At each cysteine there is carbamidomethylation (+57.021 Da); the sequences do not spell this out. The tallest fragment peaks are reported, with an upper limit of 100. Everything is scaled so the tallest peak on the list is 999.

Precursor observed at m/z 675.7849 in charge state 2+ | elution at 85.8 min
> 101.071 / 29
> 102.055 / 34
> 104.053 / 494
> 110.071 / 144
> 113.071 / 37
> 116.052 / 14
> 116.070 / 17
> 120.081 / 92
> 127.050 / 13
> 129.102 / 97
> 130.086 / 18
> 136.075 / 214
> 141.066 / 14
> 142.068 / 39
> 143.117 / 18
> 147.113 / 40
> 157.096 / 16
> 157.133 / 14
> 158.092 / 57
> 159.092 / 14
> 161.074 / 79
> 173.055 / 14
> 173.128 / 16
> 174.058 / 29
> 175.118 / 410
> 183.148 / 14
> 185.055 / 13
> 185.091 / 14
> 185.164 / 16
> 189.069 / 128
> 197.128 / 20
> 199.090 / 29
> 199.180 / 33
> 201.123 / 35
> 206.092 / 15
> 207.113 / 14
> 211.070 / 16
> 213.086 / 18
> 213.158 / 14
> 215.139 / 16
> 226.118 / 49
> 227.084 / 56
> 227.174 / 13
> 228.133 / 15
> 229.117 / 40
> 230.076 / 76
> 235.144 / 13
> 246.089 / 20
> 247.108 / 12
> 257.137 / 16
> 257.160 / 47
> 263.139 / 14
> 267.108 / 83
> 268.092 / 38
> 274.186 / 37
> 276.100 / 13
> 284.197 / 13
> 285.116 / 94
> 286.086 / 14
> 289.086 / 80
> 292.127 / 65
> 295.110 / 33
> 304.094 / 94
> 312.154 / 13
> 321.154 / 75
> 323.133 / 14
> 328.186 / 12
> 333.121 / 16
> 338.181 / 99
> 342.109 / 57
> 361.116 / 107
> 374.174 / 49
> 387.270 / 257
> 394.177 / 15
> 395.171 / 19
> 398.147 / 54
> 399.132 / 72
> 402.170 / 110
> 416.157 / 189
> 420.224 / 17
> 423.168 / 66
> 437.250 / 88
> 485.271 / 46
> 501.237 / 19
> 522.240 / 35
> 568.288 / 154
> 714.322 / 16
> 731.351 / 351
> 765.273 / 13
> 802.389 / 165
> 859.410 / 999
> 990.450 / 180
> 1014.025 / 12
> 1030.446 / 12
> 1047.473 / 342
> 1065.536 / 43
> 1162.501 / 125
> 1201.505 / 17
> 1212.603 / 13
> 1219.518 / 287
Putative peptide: MGDGMGAYMVYR
Est. probability: 99%
Theoretical neutral mass: 1349.5566 Da
Error: -1.0 ppm
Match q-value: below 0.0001
Precursor neutral mass: 1349.555 Da
Order taken from the database: none
Peak identities:
- 104.053: imm(M)
- 136.075: imm(Y)
- 158.092: y1-NH3
- 161.074: a2
- 173.055: int GD
- 175.118: y1
- 189.069: b2
- 230.076: int GDG
- 235.144: int VY-CO
- 246.089: int GMG
- 263.139: int VY
- 276.100: a3
- 286.086: b3-H2O
- 292.127: int GAY
- 295.110: int YM
- 304.094: b3
- 321.154: y2-NH3
- 333.121: a4
- 338.181: y2
- 361.116: b4
- 394.177: int YMV
- 420.224: y3-NH3
- 423.168: int MGAY
- 437.250: y3
- 568.288: y4
- 714.322: y5-NH3
- 731.351: y5
- 765.273: b8-H2O
- 802.389: y6
- 859.410: y7
- 990.450: y8
- 1030.446: y9-NH3
- 1047.473: y9
- 1162.501: y10
- 1201.505: y11-H2O
- 1219.518: y11

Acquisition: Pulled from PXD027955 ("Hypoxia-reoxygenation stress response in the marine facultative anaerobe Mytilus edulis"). Source species: Mytilus edulis. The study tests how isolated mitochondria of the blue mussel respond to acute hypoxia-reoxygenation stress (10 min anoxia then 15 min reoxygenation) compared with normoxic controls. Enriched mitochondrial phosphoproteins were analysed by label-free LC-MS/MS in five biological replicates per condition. Experimental condition: material: digestive gland mitochondria; extract: phosphoprotein enrichment; treatment: hypoxia-reoxygenation (10 min anoxia, 15 min reoxygenation). Proteins were digested with trypsin. MS/MS acquired on Q Exactive.